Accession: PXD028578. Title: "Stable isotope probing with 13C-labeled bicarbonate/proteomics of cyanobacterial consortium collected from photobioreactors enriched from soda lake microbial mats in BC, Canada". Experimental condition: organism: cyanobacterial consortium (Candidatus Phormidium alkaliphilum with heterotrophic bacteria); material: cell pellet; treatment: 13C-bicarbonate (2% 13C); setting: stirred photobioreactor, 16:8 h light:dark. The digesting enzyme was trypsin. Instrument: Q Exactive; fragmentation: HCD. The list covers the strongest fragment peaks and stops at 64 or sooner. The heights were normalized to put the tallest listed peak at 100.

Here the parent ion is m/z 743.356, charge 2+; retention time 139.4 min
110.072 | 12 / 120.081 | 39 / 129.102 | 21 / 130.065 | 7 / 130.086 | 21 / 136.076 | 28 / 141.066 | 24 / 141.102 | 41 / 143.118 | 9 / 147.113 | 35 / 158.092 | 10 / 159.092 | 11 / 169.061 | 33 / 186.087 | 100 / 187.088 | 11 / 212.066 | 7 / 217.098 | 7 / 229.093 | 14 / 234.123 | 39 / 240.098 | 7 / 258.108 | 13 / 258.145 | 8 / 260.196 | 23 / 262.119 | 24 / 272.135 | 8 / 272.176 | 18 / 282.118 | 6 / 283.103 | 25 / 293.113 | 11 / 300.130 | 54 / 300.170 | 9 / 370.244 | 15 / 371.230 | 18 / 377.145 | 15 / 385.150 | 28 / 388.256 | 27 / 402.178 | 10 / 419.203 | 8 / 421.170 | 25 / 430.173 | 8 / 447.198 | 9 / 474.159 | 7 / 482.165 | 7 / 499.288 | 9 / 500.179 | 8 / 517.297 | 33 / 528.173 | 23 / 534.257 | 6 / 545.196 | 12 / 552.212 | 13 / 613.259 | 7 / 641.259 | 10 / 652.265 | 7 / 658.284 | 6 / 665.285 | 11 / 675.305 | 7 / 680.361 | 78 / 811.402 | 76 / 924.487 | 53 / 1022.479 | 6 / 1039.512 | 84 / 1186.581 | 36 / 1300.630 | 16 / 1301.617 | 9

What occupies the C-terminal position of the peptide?
That is lysine (K).

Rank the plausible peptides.
ANNFDLMYEQIK (secure)

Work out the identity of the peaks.
120.081 F immonium, 129.102 y1-H2O, 130.086 y1-NH3, 136.076 Y immonium, 147.113 y1, 158.092 a2, 169.061 b2-NH3, 186.087 b2, 229.093 NN internal, 234.123 NF-CO internal, 240.098 EQ-H2O internal, 258.108 EQ internal, 260.196 y2, 262.119 NF internal, 272.135 a3, 282.118 b3-H2O, 283.103 b3-NH3, 293.113 YE internal, 300.130 b3, 370.244 y3-H2O, 371.230 y3-NH3, 377.145 NFD internal, 388.256 y3, 419.203 a4, 421.170 YEQ internal, 430.173 b4-NH3, 447.198 b4, 499.288 y4-H2O, 517.297 y4, 534.257 YEQI internal, 545.196 b5-NH3, 552.212 MYEQ internal, 658.284 b6-NH3, 675.305 b6, 680.361 y5, 811.402 y6, 924.487 y7, 1022.479 y8-NH3, 1039.512 y8, 1186.581 y9, 1300.630 y10

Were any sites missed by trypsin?
No missed cleavages.

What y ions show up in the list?
y1, y2, y3, y4, y5, y6, y7, y8, y9 and y10.